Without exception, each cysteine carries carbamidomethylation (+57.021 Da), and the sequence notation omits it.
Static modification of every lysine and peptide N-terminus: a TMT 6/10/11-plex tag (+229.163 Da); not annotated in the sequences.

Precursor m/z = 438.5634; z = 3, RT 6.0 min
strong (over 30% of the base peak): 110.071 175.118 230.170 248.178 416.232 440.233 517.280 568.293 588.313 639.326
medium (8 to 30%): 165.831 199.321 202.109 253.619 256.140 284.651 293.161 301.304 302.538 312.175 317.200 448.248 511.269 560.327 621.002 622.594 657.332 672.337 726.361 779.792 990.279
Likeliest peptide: ADTASAGAQHR
Confidence: confident
Mods: only the fixed ones
Formula: C50[13C]4H89N18[15N]O19
Monoisotopic mass: 1312.6687 Da
Error: -0.2 ppm
Intensity explained: 69%
Bonds covered: 9 of 10
Protein: AT-hook transcription factor (AKNA, A0A8V1AFZ7)
Protein positions: 985-995
Residues the ladder does not order: A1-D2
Peak annotations: 110.071 is H immonium; 175.118 is y1+; 230.170 is whole tag; 256.140 is y4++; 284.651 is y5++; 312.175 is y2+; 416.232 is b2+; 440.233 is y3+; 511.269 is y4+; 517.280 is b3+; 568.293 is y5+; 588.313 is b4+; 639.326 is y6+; 657.332 is b5-H2O+; 726.361 is y7+

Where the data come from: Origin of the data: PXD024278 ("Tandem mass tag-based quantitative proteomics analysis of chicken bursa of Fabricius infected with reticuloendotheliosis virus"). Organism of origin: Gallus gallus. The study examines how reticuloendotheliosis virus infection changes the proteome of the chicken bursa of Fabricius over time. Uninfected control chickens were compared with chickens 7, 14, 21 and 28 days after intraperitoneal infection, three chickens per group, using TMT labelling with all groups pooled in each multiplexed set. The sample: strain: specific-pathogen-free chicken; material: bursa of Fabricius; fraction: 5. For digestion, trypsin was used. Run on Q Exactive Plus, fragmented with HCD.